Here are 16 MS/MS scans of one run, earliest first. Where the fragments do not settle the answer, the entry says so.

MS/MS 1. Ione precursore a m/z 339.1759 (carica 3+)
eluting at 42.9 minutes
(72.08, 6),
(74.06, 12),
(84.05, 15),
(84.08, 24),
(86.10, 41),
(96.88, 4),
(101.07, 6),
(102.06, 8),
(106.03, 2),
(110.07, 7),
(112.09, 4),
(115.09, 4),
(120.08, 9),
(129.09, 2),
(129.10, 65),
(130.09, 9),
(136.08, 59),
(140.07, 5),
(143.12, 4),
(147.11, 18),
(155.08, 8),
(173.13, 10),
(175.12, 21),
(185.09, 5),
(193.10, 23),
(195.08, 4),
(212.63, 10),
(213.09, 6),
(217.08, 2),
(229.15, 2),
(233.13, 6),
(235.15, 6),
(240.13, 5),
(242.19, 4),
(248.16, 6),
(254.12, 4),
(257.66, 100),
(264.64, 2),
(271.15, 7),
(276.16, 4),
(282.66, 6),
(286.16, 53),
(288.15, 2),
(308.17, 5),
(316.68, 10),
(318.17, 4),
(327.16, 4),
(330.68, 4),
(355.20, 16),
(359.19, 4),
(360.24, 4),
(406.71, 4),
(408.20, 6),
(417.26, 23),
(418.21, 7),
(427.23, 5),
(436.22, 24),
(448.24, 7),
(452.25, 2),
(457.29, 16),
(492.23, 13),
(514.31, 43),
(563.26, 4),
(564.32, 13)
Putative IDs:
#1 KEPPASEEK picked at isotope +1 [0.55]
#2 anything else [0.45]
Peak labels:
147.11 → y1
74.06 → y1(2+)
276.16 → y2
492.23 → y4
563.26 → y5
355.20 → b3
452.25 → b4
129.10 → y1-18
130.09 → y1-17
240.13 → b2-18
84.05 → E-18 immonium
84.08 → K-17 immonium
102.06 → E immonium

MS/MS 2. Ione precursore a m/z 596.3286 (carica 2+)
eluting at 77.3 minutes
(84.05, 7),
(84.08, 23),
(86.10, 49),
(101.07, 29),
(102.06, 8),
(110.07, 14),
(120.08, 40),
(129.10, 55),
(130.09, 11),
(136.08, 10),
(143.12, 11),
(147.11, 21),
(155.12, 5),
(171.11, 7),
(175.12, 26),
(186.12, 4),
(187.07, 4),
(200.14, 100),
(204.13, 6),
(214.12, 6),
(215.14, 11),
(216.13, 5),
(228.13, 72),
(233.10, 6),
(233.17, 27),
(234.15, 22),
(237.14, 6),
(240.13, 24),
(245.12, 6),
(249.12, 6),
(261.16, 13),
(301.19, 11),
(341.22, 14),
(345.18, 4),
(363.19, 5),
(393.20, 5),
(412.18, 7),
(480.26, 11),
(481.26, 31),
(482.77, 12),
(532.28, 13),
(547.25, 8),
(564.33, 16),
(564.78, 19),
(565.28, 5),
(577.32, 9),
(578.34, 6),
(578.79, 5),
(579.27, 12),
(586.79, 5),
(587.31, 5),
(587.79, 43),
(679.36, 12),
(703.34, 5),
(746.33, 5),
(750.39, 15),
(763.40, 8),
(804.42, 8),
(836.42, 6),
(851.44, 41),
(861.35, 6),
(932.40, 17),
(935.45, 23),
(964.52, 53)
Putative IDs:
#1 [Carbamidomethyl]-AVITADGGFRK [0.60]
#2 anything else [0.40]
Peak labels:
147.11 → y1
564.33 → y5
679.36 → y6
750.39 → y7
851.44 → y8
964.52 → y9
482.77 → y9(2+)
228.13 → b2
341.22 → b3
129.10 → y1-18
130.09 → y1-17
101.07 → a1
200.14 → a2
187.07 → internal AD
215.14 → internal IT
84.08 → K-17 immonium
86.10 → L/I immonium
120.08 → F immonium

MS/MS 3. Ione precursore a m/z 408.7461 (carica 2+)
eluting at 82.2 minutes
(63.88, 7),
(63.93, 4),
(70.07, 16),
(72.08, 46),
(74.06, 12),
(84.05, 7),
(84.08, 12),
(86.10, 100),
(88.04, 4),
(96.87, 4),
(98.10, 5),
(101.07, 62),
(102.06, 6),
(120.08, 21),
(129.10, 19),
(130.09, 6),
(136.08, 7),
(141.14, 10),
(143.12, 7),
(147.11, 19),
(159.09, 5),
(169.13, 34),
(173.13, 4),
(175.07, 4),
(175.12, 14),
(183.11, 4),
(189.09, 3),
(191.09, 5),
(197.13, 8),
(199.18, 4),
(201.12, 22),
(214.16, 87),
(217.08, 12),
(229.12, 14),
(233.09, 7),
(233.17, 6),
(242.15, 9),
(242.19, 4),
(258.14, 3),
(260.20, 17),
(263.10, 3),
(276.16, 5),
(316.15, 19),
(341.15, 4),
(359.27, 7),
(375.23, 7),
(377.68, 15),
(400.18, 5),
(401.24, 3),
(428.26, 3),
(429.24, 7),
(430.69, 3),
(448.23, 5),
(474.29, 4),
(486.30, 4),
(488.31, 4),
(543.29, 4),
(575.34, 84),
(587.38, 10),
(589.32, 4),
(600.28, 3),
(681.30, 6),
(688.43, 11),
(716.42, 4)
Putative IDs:
#1 [Carbamidomethyl]-AISEVLK [0.85]
#2 anything else [0.15]
Chemical formula: C36H65N9O12
Peak labels:
147.11 → y1
260.20 → y2
359.27 → y3
488.31 → y4
575.34 → y5
688.43 → y6
242.15 → b2
129.10 → y1-18
130.09 → y1-17
242.19 → y2-18
101.07 → a1
214.16 → a2
173.13 → internal IS-28
183.11 → internal IS-18
189.09 → internal SE-28
201.12 → internal IS
217.08 → internal SE
229.12 → internal EV
316.15 → internal SEV
429.24 → internal ISEV
72.08 → V immonium
84.05 → E-18 immonium
84.08 → K-17 immonium
86.10 → L/I immonium
102.06 → E immonium

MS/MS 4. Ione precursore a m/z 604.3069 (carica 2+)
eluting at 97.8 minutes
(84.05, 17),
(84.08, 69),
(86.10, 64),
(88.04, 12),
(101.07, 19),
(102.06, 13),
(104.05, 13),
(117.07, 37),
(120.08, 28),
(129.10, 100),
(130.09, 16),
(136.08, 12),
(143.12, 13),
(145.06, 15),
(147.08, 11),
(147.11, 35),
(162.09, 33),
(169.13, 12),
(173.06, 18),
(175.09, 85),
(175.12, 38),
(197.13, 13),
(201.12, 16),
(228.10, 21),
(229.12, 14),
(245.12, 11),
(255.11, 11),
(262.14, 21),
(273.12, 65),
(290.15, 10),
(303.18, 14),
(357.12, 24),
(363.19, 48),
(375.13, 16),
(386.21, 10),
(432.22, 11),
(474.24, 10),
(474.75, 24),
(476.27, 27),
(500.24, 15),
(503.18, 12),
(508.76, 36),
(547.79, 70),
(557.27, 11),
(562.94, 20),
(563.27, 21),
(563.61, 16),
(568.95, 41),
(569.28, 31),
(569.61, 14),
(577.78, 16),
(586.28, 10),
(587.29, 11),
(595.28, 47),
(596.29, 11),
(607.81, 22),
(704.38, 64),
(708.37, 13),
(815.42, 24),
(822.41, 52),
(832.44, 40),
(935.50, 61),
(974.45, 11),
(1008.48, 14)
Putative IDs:
#1 [Carbamidomethyl]-SQLNIYEQR [0.85]
#2 anything else [0.15]
Chemical formula: C51H82N16O18
Peak labels:
175.12 → y1
303.18 → y2
432.22 → y3
595.28 → y4
708.37 → y5
822.41 → y6
935.50 → y7
145.06 → b1
273.12 → b2
386.21 → b3
500.24 → b4
255.11 → b2-18
596.29 → b5-17
117.07 → a1
245.12 → a2
84.05 → E-18 immonium
86.10 → L/I immonium
101.07 → Q immonium
102.06 → E immonium
136.08 → Y immonium

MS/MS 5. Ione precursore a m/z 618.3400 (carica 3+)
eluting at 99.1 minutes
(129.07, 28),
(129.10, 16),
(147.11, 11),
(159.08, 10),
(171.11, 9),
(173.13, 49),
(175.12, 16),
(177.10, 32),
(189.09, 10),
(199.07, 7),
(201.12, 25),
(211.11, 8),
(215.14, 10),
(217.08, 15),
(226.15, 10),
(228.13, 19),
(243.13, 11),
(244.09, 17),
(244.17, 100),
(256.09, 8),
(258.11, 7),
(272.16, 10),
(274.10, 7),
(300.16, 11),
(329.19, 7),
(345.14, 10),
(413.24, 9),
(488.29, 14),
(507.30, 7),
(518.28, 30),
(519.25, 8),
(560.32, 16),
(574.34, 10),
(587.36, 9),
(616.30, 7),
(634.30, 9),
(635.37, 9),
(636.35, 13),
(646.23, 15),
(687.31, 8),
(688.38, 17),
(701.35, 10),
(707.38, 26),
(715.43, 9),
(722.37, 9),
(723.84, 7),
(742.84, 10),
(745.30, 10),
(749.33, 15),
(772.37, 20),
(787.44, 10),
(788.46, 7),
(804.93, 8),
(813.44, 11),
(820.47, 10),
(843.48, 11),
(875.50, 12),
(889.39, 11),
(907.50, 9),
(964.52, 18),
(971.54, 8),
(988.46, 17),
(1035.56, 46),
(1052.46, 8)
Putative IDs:
#1 VQEQVANIQQQVAGK[Carbamidomethyl]R [0.40]
#2 anything else [0.60]
Peak labels:
175.12 → y1
488.29 → y4
587.36 → y5
715.43 → y6
843.48 → y7
971.54 → y8
813.44 → y14(2+)
228.13 → b2
804.93 → y14-17(2+)
211.11 → b2-17
329.19 → a3

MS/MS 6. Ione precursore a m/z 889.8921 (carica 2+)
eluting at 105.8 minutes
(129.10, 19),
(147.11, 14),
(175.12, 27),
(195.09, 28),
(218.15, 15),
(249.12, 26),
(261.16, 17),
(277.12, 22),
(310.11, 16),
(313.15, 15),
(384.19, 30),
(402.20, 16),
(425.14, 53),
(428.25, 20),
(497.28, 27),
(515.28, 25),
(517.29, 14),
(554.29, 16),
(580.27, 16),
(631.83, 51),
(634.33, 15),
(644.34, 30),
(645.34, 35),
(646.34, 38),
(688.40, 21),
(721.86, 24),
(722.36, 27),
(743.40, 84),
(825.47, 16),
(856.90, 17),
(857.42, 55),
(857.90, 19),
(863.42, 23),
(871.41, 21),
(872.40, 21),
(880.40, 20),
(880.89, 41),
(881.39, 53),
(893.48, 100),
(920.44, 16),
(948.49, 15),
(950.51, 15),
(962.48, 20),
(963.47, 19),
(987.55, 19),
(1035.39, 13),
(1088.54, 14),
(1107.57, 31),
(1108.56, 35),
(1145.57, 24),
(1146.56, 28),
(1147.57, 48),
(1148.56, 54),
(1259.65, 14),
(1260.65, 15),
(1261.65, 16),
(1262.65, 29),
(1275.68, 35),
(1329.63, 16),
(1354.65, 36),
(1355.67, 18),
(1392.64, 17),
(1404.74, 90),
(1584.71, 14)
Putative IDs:
#1 HGDN[Deamidated]YQDNTVSLC[Carbamidomethyl]VR [0.75]
#2 anything else [0.25]
Peak labels:
175.12 → y1
634.33 → y5
948.49 → y8
1354.65 → y11
1584.71 → y13
195.09 → b2
310.11 → b3
425.14 → b4
880.89 → parent-18(2+)
881.39 → parent-17(2+)

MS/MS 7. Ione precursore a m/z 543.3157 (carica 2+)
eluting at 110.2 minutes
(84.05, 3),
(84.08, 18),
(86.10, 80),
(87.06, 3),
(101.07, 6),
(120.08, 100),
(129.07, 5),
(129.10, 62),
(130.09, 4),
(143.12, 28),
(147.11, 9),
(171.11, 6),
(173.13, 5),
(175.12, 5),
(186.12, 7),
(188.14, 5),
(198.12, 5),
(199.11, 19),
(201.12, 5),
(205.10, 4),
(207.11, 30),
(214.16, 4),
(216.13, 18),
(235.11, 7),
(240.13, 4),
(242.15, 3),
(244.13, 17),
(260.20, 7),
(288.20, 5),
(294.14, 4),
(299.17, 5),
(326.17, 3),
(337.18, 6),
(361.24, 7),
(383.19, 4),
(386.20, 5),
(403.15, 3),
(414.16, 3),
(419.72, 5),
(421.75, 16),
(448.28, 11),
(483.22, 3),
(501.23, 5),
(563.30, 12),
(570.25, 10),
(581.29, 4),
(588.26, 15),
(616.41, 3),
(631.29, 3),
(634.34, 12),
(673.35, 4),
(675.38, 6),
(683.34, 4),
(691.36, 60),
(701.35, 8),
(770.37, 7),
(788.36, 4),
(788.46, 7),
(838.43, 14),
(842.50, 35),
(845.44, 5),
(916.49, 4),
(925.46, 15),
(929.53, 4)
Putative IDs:
#1 [Carbamidomethyl]-VSPEGVVTLK [0.90]
Chemical formula: C48H84N12O16
Peak labels:
147.11 → y1
260.20 → y2
361.24 → y3
616.41 → y6
842.50 → y8
421.75 → y8(2+)
929.53 → y9
244.13 → b2
130.09 → y1-17
129.10 → a1
216.13 → a2
383.19 → internal PEGV
84.05 → E-18 immonium
84.08 → K-17 immonium
86.10 → L/I immonium

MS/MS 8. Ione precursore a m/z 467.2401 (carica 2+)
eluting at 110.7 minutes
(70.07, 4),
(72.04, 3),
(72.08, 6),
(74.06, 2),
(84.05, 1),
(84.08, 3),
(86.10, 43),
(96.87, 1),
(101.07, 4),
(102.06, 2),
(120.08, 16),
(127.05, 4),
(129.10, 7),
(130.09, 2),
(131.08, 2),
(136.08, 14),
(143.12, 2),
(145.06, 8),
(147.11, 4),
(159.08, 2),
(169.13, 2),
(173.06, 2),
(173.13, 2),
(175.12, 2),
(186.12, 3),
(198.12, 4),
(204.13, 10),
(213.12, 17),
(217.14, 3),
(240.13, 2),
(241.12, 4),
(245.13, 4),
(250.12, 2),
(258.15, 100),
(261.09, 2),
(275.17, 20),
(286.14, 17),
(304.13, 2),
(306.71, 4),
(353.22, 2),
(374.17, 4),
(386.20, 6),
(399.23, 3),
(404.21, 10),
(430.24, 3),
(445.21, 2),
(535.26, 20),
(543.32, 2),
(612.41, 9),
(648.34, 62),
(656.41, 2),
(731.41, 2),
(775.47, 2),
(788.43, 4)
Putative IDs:
#1 [Carbamidomethyl]-DILMEAGK [0.85]
#2 D[Carbamidomethyl]ILMEAGK [0.05]
Chemical formula: C39H68N10O14S
Peak labels for the first candidate:
147.11 → y1
204.13 → y2
275.17 → y3
404.21 → y4
535.26 → y5
648.34 → y6
173.06 → b1
286.14 → b2
399.23 → b3
129.10 → y1-18
130.09 → y1-17
186.12 → y2-18
386.20 → y4-18
145.06 → a1
258.15 → a2
217.14 → internal LM-28
245.13 → internal LM
261.09 → internal ME
374.17 → internal LME
445.21 → internal LMEA
84.05 → E-18 immonium
84.08 → K-17 immonium
86.10 → L/I immonium
102.06 → E immonium

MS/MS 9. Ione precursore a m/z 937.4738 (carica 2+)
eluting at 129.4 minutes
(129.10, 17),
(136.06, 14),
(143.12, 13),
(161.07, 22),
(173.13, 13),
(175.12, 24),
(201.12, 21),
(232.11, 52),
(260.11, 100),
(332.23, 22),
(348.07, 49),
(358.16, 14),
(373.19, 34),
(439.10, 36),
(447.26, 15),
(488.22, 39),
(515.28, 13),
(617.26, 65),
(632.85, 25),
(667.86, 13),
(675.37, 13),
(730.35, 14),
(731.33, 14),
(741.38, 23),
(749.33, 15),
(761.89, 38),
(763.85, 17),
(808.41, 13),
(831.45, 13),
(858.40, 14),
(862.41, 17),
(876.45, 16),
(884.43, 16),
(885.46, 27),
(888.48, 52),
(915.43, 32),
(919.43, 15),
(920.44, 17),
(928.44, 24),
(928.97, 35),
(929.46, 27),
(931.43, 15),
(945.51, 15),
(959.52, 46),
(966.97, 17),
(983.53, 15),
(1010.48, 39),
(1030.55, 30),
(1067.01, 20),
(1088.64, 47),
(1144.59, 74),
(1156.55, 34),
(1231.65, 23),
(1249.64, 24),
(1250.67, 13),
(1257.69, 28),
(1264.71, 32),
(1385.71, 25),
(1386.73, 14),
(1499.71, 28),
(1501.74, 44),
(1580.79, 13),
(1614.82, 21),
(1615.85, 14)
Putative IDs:
#1 [Carbamidomethyl]-MAIDEINAAGGVEVDGKK [0.70]
#2 M[Carbamidomethyl]AIDEINAAGGVEVDGKK [0.05]
#3 anything else [0.25]
Peak labels for the first candidate:
332.23 → y3
447.26 → y4
675.37 → y6
831.45 → y8
888.48 → y9
959.52 → y10
1030.55 → y11
1144.59 → y12
1257.69 → y13
1386.73 → y14
1501.74 → y15
1614.82 → y16
260.11 → b2
373.19 → b3
488.22 → b4
617.26 → b5
730.35 → b6
915.43 → b8
129.10 → y1-18
161.07 → a1
232.11 → a2
928.97 → parent-17(2+)
358.16 → internal IDE

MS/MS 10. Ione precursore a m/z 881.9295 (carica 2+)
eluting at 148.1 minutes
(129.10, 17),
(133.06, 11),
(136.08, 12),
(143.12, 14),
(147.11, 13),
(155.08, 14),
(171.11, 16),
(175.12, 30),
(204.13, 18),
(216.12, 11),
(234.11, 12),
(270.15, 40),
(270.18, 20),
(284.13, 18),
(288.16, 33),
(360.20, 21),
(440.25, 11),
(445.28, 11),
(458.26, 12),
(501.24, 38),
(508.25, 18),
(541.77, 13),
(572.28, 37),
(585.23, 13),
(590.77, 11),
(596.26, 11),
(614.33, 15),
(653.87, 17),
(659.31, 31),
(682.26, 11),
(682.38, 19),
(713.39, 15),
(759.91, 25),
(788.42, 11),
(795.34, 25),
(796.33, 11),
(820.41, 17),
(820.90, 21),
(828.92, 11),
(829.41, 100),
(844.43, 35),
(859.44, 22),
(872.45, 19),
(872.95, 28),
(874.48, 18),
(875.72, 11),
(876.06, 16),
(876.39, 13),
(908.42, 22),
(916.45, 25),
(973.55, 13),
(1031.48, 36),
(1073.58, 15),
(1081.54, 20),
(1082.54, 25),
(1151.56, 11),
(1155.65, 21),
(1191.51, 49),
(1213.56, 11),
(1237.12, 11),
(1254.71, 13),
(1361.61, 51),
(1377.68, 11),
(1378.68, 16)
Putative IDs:
#1 SSLIGLC[Carbamidomethyl]N[Deamidated]GSLSPDQGR picked at isotope +1 [0.90]
Chemical formula: C71H120N22O28S
Peak labels:
175.12 → y1
360.20 → y3
572.28 → y5
659.31 → y6
916.45 → y9
1031.48 → y10
1191.51 → y11
596.26 → y11(2+)
1361.61 → y13
288.16 → b3
458.26 → b5
270.15 → b3-18
440.25 → b5-18

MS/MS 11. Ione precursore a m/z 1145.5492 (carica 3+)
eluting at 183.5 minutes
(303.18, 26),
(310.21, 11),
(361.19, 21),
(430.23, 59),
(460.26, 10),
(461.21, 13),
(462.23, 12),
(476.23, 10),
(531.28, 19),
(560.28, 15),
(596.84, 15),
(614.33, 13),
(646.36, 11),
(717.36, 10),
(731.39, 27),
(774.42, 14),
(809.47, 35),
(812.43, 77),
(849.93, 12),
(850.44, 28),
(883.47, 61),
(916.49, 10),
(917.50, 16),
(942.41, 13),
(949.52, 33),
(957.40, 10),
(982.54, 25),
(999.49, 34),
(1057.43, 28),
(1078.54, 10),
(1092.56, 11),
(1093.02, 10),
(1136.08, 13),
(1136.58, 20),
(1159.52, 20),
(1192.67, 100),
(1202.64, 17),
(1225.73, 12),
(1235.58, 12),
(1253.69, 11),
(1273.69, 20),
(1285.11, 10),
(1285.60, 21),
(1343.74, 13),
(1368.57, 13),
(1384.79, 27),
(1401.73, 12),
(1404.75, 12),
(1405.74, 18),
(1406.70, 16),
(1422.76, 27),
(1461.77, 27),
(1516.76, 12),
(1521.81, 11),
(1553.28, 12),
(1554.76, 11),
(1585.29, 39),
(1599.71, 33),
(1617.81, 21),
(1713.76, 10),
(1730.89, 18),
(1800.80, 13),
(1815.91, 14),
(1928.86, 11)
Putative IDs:
#1 NFVVDM[Oxidation]GYDPDVDDSQVVTEPIVAPTPVDQR picked at isotope +1 [0.85]
#2 anything else [0.15]
Chemical formula: C149H229N37O54S
Peak labels:
303.18 → y2
614.33 → y5
812.43 → y7
883.47 → y8
982.54 → y9
1192.67 → y11
596.84 → y11(2+)
1422.76 → y13
1521.81 → y14
361.19 → b3
460.26 → b4
942.41 → b8
1057.43 → b9
1368.57 → b12
1404.75 → y13-18
1405.74 → y13-17
310.21 → internal PIV
461.21 → internal VVDM[Oxidation]

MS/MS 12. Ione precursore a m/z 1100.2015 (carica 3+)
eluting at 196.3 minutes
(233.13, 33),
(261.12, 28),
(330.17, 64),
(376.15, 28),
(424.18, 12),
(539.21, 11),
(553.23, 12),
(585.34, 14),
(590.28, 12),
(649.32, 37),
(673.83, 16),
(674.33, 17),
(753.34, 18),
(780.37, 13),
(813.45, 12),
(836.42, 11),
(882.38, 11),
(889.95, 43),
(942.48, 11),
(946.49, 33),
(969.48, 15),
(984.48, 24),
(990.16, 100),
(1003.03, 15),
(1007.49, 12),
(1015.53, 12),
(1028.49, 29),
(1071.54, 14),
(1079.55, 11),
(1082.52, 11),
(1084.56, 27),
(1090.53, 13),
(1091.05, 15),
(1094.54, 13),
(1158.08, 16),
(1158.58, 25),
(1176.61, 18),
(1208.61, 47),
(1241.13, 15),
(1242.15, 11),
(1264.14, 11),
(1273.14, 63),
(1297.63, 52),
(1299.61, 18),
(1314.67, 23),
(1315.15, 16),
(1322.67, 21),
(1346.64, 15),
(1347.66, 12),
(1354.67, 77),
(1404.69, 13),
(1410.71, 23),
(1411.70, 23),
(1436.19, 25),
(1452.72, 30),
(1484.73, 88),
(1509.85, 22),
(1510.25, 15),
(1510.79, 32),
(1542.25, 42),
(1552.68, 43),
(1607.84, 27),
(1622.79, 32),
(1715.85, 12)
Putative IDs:
#1 TLDPYYETM[Oxidation]YILRPDIPEEEVESHLTK picked at isotope +1 [0.99]
Chemical formula: C148H225N33O50S
Peak labels:
585.34 → y5
813.45 → y7
942.48 → y8
1071.54 → y9
1297.63 → y11
649.32 → y11(2+)
1410.71 → y12
1622.79 → y14
889.95 → y15(2+)
946.49 → y16(2+)
1003.03 → y17(2+)
1084.56 → y18(2+)
1158.08 → y19(2+)
1208.61 → y20(2+)
1273.14 → y21(2+)
1354.67 → y22(2+)
1436.19 → y23(2+)
1484.73 → y24(2+)
1542.25 → y25(2+)
1028.49 → y25(3+)
330.17 → b3
590.28 → b5
753.34 → b6
882.38 → b7
1176.61 → y20-64(2+)
1241.13 → y21-64(2+)
1264.14 → y21-18(2+)
1322.67 → y22-64(2+)
1452.72 → y24-64(2+)
233.13 → internal PY-28
261.12 → internal PY
376.15 → internal DPY
424.18 → internal PYY
539.21 → internal DPYY
553.23 → internal PYYE
1158.58 → y19(2+) isotope

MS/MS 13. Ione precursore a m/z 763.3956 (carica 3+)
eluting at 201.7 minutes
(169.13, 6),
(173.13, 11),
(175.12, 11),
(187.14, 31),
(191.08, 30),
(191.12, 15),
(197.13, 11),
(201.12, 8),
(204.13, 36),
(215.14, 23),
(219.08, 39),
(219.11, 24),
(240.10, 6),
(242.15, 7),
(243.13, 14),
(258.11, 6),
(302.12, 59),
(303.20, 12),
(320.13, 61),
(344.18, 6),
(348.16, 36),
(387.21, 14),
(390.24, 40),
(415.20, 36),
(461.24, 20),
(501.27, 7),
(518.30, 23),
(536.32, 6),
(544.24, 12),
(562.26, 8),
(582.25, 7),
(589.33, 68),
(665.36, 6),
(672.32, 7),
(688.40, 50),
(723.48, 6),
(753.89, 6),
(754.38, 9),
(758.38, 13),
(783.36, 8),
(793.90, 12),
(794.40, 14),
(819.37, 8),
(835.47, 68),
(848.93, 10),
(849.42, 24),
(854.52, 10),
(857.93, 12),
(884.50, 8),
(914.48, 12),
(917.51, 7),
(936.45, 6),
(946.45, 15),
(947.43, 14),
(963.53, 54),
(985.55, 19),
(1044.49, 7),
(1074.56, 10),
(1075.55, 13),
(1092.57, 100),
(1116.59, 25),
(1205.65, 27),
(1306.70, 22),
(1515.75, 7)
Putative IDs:
#1 FAELIQAADNVMTYK[Carbamidomethyl]YVVR [0.75]
#2 anything else [0.25]
Peak labels:
175.12 → y1
536.32 → y4
884.50 → y6
985.55 → y7
1116.59 → y8
665.36 → y10(2+)
1515.75 → y12
758.38 → y12(2+)
793.90 → y13(2+)
857.93 → y14(2+)
914.48 → y15(2+)
219.11 → b2
348.16 → b3
461.24 → b4
848.93 → y14-18(2+)
849.42 → y14-17(2+)
191.12 → a2
258.11 → internal AAD
794.40 → y13(2+) isotope

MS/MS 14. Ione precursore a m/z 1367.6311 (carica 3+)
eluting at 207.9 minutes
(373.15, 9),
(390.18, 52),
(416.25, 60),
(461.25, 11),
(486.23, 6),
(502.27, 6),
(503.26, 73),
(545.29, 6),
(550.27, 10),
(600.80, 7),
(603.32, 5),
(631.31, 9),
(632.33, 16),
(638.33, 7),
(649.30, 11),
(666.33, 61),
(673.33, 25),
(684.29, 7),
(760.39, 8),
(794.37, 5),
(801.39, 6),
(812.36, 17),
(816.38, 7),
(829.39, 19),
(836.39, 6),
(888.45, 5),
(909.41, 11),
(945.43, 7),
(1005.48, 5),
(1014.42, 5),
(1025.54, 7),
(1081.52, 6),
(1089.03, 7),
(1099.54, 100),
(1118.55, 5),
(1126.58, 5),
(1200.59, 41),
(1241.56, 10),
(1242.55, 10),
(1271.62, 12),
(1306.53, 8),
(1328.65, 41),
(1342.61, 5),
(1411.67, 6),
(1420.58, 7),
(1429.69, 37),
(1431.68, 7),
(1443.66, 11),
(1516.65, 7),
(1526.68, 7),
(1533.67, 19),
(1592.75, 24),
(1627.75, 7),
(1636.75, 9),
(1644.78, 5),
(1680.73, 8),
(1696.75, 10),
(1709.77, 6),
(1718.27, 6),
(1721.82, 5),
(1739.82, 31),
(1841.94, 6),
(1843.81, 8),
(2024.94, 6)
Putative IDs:
#1 [Carbamidomethyl]-NAFLYYPIQYEGQEC[Carbamidomethyl]SNNIFYTGATPNQQSEPATK [0.40]
#2 anything else [0.60]
Peak labels:
416.25 → y4
545.29 → y5
632.33 → y6
760.39 → y7
888.45 → y8
1099.54 → y10
550.27 → y10(2+)
1200.59 → y11
600.80 → y11(2+)
1271.62 → y12
1328.65 → y13
1429.69 → y14
1592.75 → y15
1739.82 → y16
1636.75 → y29(2+)
1718.27 → y30(2+)
390.18 → b3
503.26 → b4
666.33 → b5
829.39 → b6
1644.78 → b13
1081.52 → y10-18
1411.67 → y14-18
1721.82 → y16-18
1709.77 → y30-17(2+)
373.15 → b3-17
486.23 → b4-17
649.30 → b5-17
812.36 → b6-17
909.41 → b7-17
1627.75 → b13-17
638.33 → a5
801.39 → a6
502.27 → internal YPIQ
631.31 → internal PIQYE
684.29 → internal PNQQSE

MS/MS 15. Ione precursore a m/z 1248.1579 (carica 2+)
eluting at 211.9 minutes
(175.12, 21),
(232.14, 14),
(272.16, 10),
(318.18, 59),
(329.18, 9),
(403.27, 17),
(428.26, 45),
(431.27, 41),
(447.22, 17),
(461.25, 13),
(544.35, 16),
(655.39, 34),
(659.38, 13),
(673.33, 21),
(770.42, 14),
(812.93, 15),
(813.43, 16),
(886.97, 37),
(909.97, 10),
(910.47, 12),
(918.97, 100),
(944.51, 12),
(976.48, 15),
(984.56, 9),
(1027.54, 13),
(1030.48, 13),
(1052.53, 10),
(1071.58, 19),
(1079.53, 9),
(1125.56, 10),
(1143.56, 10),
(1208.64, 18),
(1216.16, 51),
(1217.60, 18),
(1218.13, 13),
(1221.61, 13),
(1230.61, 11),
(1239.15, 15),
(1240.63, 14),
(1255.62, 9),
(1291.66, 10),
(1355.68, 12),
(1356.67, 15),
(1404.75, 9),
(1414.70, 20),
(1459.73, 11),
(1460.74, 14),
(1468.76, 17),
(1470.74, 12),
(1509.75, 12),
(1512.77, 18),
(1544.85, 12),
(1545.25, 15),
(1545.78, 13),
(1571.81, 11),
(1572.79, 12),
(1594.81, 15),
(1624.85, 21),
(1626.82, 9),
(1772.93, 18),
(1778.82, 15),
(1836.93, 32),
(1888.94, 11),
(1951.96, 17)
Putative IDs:
#1 GLFIIDPDGVIM[Oxidation]HSTIN[Deamidated]NLPVGR [0.95]
Chemical formula: C111H179N29O34S
Peak labels:
175.12 → y1
232.14 → y2
428.26 → y4
655.39 → y6
770.42 → y7
1071.58 → y10
1208.64 → y11
1355.68 → y12
1468.76 → y13
1624.85 → y15
812.93 → y15(2+)
1836.93 → y17
918.97 → y17(2+)
1951.96 → y18
976.48 → y18(2+)
318.18 → b3
431.27 → b4
544.35 → b5
659.38 → b6
1027.54 → b10
1772.93 → y17-64
886.97 → y17-64(2+)
909.97 → y17-18(2+)
910.47 → b9-18
403.27 → a4
1216.16 → parent-64(2+)
1239.15 → parent-18(2+)
813.43 → y15(2+) isotope
1356.67 → y12 isotope

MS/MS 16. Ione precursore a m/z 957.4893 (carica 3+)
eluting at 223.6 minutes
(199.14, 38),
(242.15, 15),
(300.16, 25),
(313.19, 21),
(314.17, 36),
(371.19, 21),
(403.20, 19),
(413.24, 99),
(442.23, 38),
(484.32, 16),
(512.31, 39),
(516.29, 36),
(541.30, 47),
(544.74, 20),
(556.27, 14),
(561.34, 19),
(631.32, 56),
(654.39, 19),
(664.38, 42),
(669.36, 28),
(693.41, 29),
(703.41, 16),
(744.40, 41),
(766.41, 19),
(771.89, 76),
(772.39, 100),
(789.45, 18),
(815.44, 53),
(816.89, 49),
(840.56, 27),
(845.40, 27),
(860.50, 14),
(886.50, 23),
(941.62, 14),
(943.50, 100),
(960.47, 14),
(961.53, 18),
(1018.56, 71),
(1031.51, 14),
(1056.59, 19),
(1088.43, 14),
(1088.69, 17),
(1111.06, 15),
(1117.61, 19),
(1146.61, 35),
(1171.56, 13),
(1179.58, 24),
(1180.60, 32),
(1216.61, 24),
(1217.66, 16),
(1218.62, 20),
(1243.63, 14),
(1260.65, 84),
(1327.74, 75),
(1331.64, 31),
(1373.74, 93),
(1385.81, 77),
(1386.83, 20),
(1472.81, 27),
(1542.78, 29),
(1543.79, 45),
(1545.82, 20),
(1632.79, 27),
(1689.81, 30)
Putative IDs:
#1 VVVDVPATTANLGPGFDC[Carbamidomethyl]LGAALDLNNR picked at isotope +1 [0.98]
Chemical formula: C124H201N35O41S
Peak labels:
403.20 → y3
516.29 → y4
631.32 → y5
744.40 → y6
815.44 → y7
943.50 → y9
1056.59 → y10
1216.61 → y11
1331.64 → y12
1632.79 → y15
816.89 → y15(2+)
1689.81 → y16
845.40 → y16(2+)
1179.58 → y23(2+)
199.14 → b2
413.24 → b4
512.31 → b5
1373.74 → b15-18
484.32 → a5
242.15 → internal LGA
300.16 → internal ALD
313.19 → internal LGAA
314.17 → internal VVD
371.19 → internal PATT
442.23 → internal PATTA
556.27 → internal PATTAN

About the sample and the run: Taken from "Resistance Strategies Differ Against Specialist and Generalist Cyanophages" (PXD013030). Sample details: organism: Synechococcus; treatment: cyanophage infection. Proteins were cut into peptides with trypsin. The instrument in this experiment was Q Exactive; ions were fragmented by HCD.